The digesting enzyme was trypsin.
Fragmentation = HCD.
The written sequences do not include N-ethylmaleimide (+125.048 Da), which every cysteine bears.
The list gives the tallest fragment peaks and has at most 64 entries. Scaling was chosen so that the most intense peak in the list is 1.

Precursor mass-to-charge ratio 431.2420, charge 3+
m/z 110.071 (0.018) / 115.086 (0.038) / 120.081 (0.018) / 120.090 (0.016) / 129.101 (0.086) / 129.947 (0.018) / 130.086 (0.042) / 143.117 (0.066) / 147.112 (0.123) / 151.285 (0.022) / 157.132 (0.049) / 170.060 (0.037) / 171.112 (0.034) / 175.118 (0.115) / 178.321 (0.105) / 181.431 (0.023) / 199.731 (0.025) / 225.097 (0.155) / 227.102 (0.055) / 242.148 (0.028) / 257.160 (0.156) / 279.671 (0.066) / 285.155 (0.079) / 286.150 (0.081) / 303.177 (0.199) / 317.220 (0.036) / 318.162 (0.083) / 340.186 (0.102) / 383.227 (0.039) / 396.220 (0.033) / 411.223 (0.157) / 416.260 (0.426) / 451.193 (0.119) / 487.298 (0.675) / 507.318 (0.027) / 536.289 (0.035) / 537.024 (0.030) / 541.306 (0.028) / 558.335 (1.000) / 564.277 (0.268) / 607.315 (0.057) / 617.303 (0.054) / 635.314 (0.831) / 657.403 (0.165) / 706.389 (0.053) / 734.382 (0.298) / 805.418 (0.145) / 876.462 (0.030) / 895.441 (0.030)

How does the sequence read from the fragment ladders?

The precursor, m/z 431.2420 with charge state 3+, has neutral mass 1290.704 Da.

From the C-terminus, the y series, with water plus one proton (19.018) as its origin:
y1 175.118: +156.100 = R
y2 303.177: +128.059 = Q
y3 416.260: +113.083 = L/I
y4 487.298: +71.038 = A
y5 558.335: +71.037 = A
y6 657.403: +99.068 = V
Whole peptide (MH+) minus the last y ion: 634.31 = a stretch that the mass alone does not identify

b-ion series, N-terminus onward, starting at 1.007 (a proton):
b2 225.097: +224.090 = a gap that could be H + S
b4 451.193: +226.096 = a gap that could be E + P
b5 564.277: +113.084 = L/I
b6 635.314: +71.037 = A
b7 734.382: +99.068 = V
b8 805.418: +71.036 = A
b9 876.462: +71.044 = A
Delta mass, final b ion to full peptide (MH+ minus water): 397.24 = a stretch that the mass alone does not identify

What the steps support is (224.090 Da)(226.096 Da)LAVAALQR; they leave the rest open. Any L could be I.

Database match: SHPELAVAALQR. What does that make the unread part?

- SH: calculated 224.091, observed 224.090
- PE: calculated 226.095, observed 226.096
Its calculated mass is 1290.704 Da, and the precursor gives 1290.704.

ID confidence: 99%
Peak identities: 110.071 is H immonium | 143.117 is int. AV-CO | 171.112 is int. AV | 175.118 is y1 | 225.097 is b2 | 227.102 is int. PE | 242.148 is int. LQ | 279.671 is y5++ | 286.150 is y2-NH3 | 303.177 is y2 | 318.162 is b6++ | 340.186 is int. PEL | 411.223 is int. PELA | 416.260 is y3 | 451.193 is b4 | 487.298 is y4 | 541.306 is y5-NH3 | 558.335 is y5 | 564.277 is b5 | 607.315 is a6 | 617.303 is b6-H2O | 635.314 is b6 | 657.403 is y6 | 706.389 is a7 | 734.382 is b7 | 805.418 is b8 | 876.462 is b9